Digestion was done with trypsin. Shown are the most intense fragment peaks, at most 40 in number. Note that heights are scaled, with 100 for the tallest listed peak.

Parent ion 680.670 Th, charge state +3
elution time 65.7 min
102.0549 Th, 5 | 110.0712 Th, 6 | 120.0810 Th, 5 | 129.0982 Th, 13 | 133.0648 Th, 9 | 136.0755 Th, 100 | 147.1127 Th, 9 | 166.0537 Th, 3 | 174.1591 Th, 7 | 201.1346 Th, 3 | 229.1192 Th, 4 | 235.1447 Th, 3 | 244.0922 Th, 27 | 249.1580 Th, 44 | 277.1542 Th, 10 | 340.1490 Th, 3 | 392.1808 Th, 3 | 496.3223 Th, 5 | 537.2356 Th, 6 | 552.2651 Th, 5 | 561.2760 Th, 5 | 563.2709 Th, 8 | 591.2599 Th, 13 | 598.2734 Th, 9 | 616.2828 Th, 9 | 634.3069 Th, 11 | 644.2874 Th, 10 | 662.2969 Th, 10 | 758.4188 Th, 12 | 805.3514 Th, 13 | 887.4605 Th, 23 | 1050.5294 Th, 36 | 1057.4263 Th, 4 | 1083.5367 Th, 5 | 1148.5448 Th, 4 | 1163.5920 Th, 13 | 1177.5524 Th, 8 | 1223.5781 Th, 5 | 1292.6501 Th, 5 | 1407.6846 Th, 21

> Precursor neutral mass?
In daltons, 2038.988, from (m/z − 1.00728) × 3.

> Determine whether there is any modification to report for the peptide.
No reportable modification.

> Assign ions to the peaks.
102.0549 imm E, 110.0712 imm H, 120.0810 imm F, 136.0755 imm Y, 147.1127 y1, 229.1192 internal LD, 244.0922 internal DQ, 249.1580 a2, 277.1542 b2, 392.1808 b3, 496.3223 y4, 758.4188 y6, 887.4605 y7, 1050.5294 y8, 1292.6501 y10, 1407.6846 y11

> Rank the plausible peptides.
YLDQIDELYEDFHIVK
Confidence: 0.99

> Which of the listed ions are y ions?
y1, y4, y6, y7, y8, y10 and y11.